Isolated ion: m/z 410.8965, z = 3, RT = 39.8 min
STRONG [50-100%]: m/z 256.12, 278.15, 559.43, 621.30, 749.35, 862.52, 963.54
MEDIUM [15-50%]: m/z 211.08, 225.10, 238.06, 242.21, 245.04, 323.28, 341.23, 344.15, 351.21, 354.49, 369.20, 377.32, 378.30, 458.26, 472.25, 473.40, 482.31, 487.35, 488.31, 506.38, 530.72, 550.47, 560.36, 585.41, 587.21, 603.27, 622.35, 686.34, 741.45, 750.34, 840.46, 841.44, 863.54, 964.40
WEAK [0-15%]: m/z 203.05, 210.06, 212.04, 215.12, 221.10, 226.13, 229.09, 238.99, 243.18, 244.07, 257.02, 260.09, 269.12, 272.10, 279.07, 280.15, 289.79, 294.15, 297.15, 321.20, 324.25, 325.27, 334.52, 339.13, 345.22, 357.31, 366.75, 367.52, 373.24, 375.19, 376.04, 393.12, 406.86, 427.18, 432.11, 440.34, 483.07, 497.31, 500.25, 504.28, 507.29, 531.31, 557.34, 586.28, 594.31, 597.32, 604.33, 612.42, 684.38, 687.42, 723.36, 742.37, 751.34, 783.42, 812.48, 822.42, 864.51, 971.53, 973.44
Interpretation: IGPTLKDEVMK
Confidence in the match: 99%
Monoisotopic mass: 1229.6690 Da | Matched intensity: 38% | Neutral mass: 1229.668 Da | Peptide ends: one end was not made by the enzyme
Fragment ions: 278.15 = y2 | 377.32 = y3 | 506.38 = y4 | 621.30 = y5 | 749.35 = y6 | 375.19 = y6++ | 862.52 = y7 | 963.54 = y8 | 559.43 = y10++ | 369.20 = b4 | 351.21 = b4-H2O | 354.49 = y9+++ or b7-H2O++ | 482.31 = b5 or y8++ | 507.29 = y4 isotope | 622.35 = y5 isotope | 750.34 = y6 isotope | 863.54 = y7 isotope | 964.40 = y8 isotope

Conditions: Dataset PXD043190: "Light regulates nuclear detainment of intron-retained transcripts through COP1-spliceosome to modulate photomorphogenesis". This one is from Arabidopsis thaliana. Sample details: genotype: DCS6 overexpression (YFP tag); treatment: immunoprecipitation bait DCS6 (YFP tag). Proteins were cut into peptides with trypsin. Instrument used: Orbitrap Fusion. Fragmentation used: HCD. Fragment masses are of low resolution, good to about 0.5 m/z.